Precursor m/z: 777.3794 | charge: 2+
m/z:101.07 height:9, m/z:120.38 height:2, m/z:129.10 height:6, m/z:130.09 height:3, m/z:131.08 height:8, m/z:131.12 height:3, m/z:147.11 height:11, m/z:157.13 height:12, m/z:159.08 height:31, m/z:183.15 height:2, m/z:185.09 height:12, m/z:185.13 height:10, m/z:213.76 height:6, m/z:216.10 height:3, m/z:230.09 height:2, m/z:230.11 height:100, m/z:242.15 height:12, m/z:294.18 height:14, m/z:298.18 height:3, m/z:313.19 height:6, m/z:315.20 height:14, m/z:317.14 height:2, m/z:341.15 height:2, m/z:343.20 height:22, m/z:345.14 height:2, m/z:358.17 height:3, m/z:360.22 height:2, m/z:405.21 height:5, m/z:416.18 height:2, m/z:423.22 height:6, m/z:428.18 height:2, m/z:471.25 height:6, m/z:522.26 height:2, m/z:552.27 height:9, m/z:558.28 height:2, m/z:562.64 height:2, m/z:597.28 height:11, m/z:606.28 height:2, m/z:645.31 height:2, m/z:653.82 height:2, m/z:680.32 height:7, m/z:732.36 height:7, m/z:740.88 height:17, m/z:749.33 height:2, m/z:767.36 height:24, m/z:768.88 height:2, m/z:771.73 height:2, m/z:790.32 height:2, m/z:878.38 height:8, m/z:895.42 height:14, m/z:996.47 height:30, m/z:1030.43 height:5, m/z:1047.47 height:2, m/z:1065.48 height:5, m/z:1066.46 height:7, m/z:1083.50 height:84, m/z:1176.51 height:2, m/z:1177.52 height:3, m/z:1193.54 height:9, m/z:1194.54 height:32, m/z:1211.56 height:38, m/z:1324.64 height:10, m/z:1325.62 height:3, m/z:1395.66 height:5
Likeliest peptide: SAALQSTQSQEEFK [firm, 99%]
PTMs: none
Molecular formula: C65H104N18O26
Monoisotopic mass: 1552.7369 Da
Error: +4.7 ppm
Matched intensity: 85%
Organism: Mus musculus
Measured neutral mass: 1552.744 Da
Order not fixed by the main ion series: S1-A2
Ions assigned: 101.07 Imm-Q, 129.10 y1-H2O, 130.09 y1-NH3, 131.08 a2, 147.11 y1, 157.13 int AL-CO, 159.08 b2, 185.13 int AL, 216.10 int QS, 230.11 b3, 242.15 int LQ, 294.18 y2, 313.19 int ALQ, 315.20 a4, 317.14 int QST, 343.20 b4, 345.14 int SQE, 405.21 y3-H2O, 423.22 y3, 471.25 b5, 552.27 y4, 558.28 b6, 597.28 y10-H2O^2, 606.28 y10^2, 653.82 y11-H2O^2, 680.32 y5, 767.36 y6, 878.38 y7-NH3, 895.42 y7, 996.47 y8, 1065.48 y9-H2O, 1066.46 y9-NH3, 1083.50 y9, 1193.54 y10-H2O, 1194.54 y10-NH3, 1211.56 y10, 1324.64 y11

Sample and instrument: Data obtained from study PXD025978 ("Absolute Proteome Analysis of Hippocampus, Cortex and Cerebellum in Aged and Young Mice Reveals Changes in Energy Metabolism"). Source species: Mus musculus. Experimental condition: strain: C57BL/10J; extract: SDS lysate, MED FASP LysC and trypsin digest. The digesting enzyme was trypsin. The mass spectrometer used was Q Exactive HF, with HCD as the fragmentation method.